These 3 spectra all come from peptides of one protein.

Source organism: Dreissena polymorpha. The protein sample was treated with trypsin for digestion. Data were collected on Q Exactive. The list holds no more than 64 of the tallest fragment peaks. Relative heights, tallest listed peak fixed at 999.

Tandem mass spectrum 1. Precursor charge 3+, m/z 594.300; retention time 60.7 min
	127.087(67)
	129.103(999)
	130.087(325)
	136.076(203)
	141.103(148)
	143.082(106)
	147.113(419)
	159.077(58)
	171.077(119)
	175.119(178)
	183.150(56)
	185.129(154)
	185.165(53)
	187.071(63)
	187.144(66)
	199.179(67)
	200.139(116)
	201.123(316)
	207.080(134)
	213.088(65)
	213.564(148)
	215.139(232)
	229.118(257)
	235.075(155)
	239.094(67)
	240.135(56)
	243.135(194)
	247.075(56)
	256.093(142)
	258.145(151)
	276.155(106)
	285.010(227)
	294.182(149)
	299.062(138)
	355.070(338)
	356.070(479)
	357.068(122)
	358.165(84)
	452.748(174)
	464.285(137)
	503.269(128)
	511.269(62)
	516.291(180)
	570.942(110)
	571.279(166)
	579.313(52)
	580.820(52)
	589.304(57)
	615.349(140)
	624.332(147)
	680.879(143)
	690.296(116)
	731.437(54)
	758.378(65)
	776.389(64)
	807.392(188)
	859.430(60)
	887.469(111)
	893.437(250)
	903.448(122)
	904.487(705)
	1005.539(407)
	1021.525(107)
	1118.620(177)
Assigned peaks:
129.103 → y1-18
130.087 → y1-17
147.113 → y1
171.077 → b2-64
207.080 → a2
235.075 → b2
258.145 → y2-18
276.155 → y2
452.748 → y7^2
503.269 → y8^2
624.332 → y10^2
680.879 → y11^2
758.378 → int PDRFIE
887.469 → y7-17
904.487 → y7
1005.539 → y8
1118.620 → y9
Peptide matches:
* M(+15.99)SADLEITPDRFIEK, almost certain, 99%

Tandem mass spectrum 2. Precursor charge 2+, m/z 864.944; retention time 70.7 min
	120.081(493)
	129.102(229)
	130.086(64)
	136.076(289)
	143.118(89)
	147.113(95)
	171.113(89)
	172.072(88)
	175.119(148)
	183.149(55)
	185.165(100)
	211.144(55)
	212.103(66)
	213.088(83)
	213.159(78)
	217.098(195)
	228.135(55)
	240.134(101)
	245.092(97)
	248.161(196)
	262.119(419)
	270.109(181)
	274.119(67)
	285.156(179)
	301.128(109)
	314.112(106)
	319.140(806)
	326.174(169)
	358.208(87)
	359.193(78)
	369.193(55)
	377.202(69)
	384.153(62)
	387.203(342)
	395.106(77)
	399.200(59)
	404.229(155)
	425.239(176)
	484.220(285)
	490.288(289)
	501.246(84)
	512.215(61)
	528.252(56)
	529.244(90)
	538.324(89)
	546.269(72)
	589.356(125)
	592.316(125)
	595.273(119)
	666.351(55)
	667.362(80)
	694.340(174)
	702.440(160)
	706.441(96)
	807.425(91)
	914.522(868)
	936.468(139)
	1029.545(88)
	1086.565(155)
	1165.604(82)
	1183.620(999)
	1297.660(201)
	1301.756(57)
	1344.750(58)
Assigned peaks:
120.081 → F immonium
129.102 → y1-18
130.086 → y1-17
143.118 → int GL-28
147.113 → y1
171.113 → int GL
172.072 → int NG
185.165 → int LV-28
212.103 → int NP
213.088 → int DP
213.159 → int LV
228.135 → int LN
245.092 → b2-17
248.161 → y2
262.119 → b2
270.109 → int PGD
285.156 → int NGL
301.128 → b3-18
319.140 → b3
326.174 → int PDL
359.193 → y3-18
377.202 → y3
384.153 → int NPGD
399.200 → int NGLN
425.239 → int PDLV
490.288 → y4
528.252 → b5-18
529.244 → b5-17
538.324 → int PDLVL
546.269 → b5
589.356 → y5
592.316 → y11^2
595.273 → int PGDPDL
667.362 → int PDLVLE
702.440 → y6
914.522 → y8
1029.545 → y9
1086.565 → y10
1165.604 → y11-18
1183.620 → y11
1297.660 → y12
Peptide matches:
* FNGLNPGDPDLVLETK, almost certain, 99%

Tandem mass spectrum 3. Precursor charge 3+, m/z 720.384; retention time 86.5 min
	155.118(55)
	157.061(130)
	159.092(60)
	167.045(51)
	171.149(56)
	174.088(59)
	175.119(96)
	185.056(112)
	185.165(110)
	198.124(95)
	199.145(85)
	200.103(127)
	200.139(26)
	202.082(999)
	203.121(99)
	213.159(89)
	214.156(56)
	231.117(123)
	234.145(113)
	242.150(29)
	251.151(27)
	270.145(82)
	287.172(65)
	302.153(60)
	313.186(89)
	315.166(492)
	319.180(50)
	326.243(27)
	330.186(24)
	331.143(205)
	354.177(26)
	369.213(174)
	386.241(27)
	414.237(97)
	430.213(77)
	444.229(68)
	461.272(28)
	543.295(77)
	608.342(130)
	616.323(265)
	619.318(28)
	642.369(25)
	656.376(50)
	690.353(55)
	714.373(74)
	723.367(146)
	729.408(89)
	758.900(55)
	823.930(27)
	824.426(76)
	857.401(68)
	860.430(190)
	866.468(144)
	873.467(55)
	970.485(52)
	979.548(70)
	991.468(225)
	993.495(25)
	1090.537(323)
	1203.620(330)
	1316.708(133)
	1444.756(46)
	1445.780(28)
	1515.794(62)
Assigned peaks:
171.149 → int VV-28
174.088 → a2
185.056 → b2-17
185.165 → int LV-28
199.145 → int VV
200.103 → int AQ
202.082 → b2
203.121 → int VM-28
213.159 → int LV
214.156 → int QI-28
231.117 → int VM
234.145 → y2
242.150 → int QI
287.172 → a3
302.153 → int VMA
313.186 → int AQI
315.166 → b3
326.243 → int IIV
330.186 → int VVM
331.143 → int MAQ
386.241 → y4-18
414.237 → b4
430.213 → int VMAQ
444.229 → int MAQI
461.272 → y5
608.342 → y6
714.373 → parent-18^3
723.367 → y7
823.930 → y15^2
860.430 → y8
873.467 → y16^2
979.548 → y18^2
991.468 → y9
1090.537 → y10
1203.620 → y11
1316.708 → y12
1444.756 → y13
1515.794 → y14
Peptide matches:
* SNLVVMAQIIVMHDFGGISK, almost certain, 99%

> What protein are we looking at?
Integrin alpha-2 domain-containing protein (DPMN_058602, A0A9D4C2H5).

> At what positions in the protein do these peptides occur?
MSADLEITPDRFIEK (373-387), FNGLNPGDPDLVLETK (494-509), SNLVVMAQIIVMHDFGGISK (824-843).

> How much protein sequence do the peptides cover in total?
Residues covered: 51; residues in the protein: 972; coverage: 5%.